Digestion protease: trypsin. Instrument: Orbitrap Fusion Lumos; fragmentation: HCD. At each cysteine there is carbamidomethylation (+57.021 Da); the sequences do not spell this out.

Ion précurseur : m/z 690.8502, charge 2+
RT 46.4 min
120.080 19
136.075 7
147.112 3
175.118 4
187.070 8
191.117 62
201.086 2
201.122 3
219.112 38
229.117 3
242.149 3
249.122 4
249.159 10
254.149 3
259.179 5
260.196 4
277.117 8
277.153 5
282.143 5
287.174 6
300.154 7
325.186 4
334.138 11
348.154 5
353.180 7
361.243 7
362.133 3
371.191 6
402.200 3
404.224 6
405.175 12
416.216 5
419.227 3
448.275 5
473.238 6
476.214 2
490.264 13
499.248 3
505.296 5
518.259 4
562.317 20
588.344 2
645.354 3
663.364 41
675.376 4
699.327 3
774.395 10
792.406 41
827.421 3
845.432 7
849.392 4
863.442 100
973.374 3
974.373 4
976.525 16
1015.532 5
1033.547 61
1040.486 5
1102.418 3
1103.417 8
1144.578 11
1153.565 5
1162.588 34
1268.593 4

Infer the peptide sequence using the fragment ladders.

The precursor at m/z 690.8502, charge 2+, has a neutral mass of 1379.686 Da.

The y series is read from the C-terminus and starts from water plus a proton (19.018):
y1 147.112: +128.094 = K
y2 260.196: +113.084 = L/I
y3 361.243: +101.047 = T
y4 448.275: +87.032 = S
y5 505.296: +57.021 = G
y6 562.317: +57.021 = G
y7 663.364: +101.047 = T
y8 792.406: +129.042 = E
y9 863.442: +71.036 = A
y10 976.525: +113.083 = L/I
y11 1033.547: +57.022 = G
y12 1162.588: +129.041 = E
How far from the last y ion to MH+? 218.11 = tentatively A + F, order unknown

The b-ion series, read from the N-terminus, with a start of 1.007 (one proton):
b2 219.112: +218.105 = tentatively A + F, order unknown
b3 348.154: +129.042 = E
b4 405.175: +57.021 = G
b5 518.259: +113.084 = L/I

Reading, N- to C-terminus: {218.105}EGLAETGGSTLK (unresolved stretches are given as masses). Any L could be I.

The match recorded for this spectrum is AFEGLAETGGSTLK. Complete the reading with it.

The gap of 218.105 is AF, calculated 218.106.
Peptide mass: 1379.693 Da (calculated).

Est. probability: 99%
Peak assignments:
120.080 → immonium F
147.112 → y1+
187.070 → EG internal
191.117 → a2+
201.086 → AE internal
219.112 → b2+
242.149 → GLA internal
249.122 → FE-CO internal
260.196 → y2+
277.117 → FE internal
282.143 → EGL-H2O internal
300.154 → EGL internal
334.138 → FEG internal
348.154 → b3+
361.243 → y3+
371.191 → EGLA internal
405.175 → b4+
448.275 → y4+
490.264 → a5+
505.296 → y5+
518.259 → b5+
562.317 → y6+
645.354 → y7-H2O+
663.364 → y7+
774.395 → y8-H2O+
792.406 → y8+
845.432 → y9-H2O+
863.442 → y9+
976.525 → y10+
1015.532 → y11-H2O+
1033.547 → y11+
1144.578 → y12-H2O+
1162.588 → y12+